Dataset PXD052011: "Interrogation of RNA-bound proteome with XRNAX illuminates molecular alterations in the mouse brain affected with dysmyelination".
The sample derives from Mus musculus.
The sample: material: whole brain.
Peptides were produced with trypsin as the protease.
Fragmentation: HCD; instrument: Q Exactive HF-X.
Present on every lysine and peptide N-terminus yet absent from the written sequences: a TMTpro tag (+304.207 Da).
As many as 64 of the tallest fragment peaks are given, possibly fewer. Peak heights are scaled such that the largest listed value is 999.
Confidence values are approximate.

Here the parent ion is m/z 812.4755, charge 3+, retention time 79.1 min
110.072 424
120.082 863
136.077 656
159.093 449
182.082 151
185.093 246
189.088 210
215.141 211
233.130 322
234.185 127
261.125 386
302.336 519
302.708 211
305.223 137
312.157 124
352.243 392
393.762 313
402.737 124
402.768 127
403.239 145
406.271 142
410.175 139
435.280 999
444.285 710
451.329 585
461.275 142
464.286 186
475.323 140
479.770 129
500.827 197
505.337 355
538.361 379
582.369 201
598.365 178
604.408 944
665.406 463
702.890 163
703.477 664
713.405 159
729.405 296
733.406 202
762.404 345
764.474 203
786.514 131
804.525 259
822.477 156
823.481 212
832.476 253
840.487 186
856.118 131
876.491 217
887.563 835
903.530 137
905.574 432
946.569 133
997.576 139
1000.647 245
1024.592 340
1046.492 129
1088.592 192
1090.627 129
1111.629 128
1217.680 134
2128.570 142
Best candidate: TVVVTTILESPYVM[Oxidation]MK (60%) or TVVVTTILESPYVMM[Oxidation]K (35%)
Same sequence; the site is what is uncertain.
From protein: Glutamate receptor 2 (Gria2, P23819); Protein positions: 415-430
Peak annotations for the leading candidate:
110.072 424 n/a
120.082 863 n/a
136.077 656 immonium Y
159.093 449 n/a
182.082 151 n/a
185.093 246 n/a
189.088 210 n/a
215.141 211 n/a
233.130 322 n/a
234.185 127 n/a
261.125 386 n/a
302.336 519 n/a
302.708 211 n/a
305.223 137 n/a
312.157 124 n/a
352.243 392 n/a
393.762 313 n/a
402.737 124 n/a
402.768 127 n/a
403.239 145 n/a
406.271 142 b1+
410.175 139 n/a
435.280 999 n/a
444.285 710 n/a
451.329 585 y1+
461.275 142 n/a
464.286 186 n/a
475.323 140 n/a
479.770 129 n/a
500.827 197 n/a
505.337 355 b2+
538.361 379 n/a
582.369 201 y2+
598.365 178 n/a
604.408 944 b3+
665.406 463 y3-CH4SO+
702.890 163 n/a
703.477 664 b4+
713.405 159 n/a
729.405 296 y3+
733.406 202 n/a
762.404 345 n/a
764.474 203 y4-CH4SO+
786.514 131 b5-H2O+
804.525 259 b5+
822.477 156 n/a
823.481 212 n/a
832.476 253 n/a
840.487 186 n/a
856.118 131 n/a
876.491 217 n/a
887.563 835 b6-H2O+
903.530 137 n/a
905.574 432 b6+
946.569 133 n/a
997.576 139 n/a
1000.647 245 b7-H2O+
1024.592 340 y6-CH4SO+
1046.492 129 n/a
1088.592 192 y6+
1090.627 129 n/a
1111.629 128 y7-CH4SO+
1217.680 134 n/a
2128.570 142 n/a